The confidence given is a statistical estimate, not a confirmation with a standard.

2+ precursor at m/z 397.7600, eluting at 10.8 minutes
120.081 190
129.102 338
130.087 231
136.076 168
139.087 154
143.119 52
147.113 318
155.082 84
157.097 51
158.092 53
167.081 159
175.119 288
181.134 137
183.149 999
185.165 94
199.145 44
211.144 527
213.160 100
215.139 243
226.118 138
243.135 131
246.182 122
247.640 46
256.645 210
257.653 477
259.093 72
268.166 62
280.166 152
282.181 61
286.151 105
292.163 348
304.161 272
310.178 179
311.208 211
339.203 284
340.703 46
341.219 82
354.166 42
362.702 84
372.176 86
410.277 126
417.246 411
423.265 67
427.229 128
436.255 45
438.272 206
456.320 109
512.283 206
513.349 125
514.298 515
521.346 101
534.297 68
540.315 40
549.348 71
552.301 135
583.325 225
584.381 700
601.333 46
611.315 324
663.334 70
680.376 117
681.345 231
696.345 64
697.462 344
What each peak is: 129.102 = y1-18; 130.087 = y1-17; 147.113 = y1; 183.149 = a2; 211.144 = b2; 226.118 = int. AGP; 246.182 = y2; 268.166 = int. GPL; 282.181 = b3; 311.208 = a4; 339.203 = b4; 436.255 = b5; 456.320 = y4; 513.349 = y5; 521.346 = a6; 549.348 = b6; 584.381 = y6; 697.462 = y7
Candidate: PIAGPLVK
Estimated probability: 0.99
Close rivals: -
Monoisotopic mass: 793.5062 Da; Share of listed intensity explained: 40%; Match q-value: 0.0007; Protein: Asparagine--tRNA ligase, cytoplasmic (DED81, P38707); Location: 374-381; Species: Saccharomyces cerevisiae; Termini: one end was not made by the enzyme; Residues the ladder does not order: none

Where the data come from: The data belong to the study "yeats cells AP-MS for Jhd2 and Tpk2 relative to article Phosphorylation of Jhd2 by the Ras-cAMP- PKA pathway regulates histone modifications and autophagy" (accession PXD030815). The biological material was derived from Saccharomyces cerevisiae. The sample: material: affinity-purified protein complexes from cell lysate; medium: YPD rich medium; time: grown to OD600 1.0; extract: anti-FLAG or IgG bead affinity purification, on-bead trypsin digest. Digestion of the proteins employed trypsin. Instrument: Q Exactive HF (fragmentation by HCD).